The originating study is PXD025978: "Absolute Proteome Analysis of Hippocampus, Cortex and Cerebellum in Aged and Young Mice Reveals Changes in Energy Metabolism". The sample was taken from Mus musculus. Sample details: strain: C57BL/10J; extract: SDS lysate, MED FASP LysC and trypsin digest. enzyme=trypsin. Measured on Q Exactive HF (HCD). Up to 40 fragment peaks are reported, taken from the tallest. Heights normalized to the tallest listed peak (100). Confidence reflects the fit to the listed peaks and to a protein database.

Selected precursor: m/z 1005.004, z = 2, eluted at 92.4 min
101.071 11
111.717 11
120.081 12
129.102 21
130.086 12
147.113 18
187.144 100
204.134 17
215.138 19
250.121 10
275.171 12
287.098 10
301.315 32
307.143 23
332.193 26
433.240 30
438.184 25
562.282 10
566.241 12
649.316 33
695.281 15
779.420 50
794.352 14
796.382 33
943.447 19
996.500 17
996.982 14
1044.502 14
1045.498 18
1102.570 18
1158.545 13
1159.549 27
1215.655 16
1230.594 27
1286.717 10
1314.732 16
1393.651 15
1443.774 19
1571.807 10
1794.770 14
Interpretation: AFASRVFPPEIVEQMGCK
Est. probability: 99%
Elemental formula: C90H141N23O25S2 | Theoretical neutral mass: 2007.9910 Da | Share of listed intensity explained: 43% | Bonds covered: 9 of 17 | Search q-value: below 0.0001 | Protein: Vesicle-fusing ATPase (Nsf, P46460)
Peak annotations:
imm(Q) 101.07
imm(F) 120.08
y1-H2O 129.10
y1-NH3 130.09
y1 147.11
y2 250.12
y3 307.14
y4 438.18
y5 566.24
y6 695.28
b7 779.42
y7 794.35
precursor-NH3++ 996.50
b10 1102.57
b11 1215.66
y11 1230.59
a12 1286.72
b12 1314.73
b13 1443.77
b14 1571.81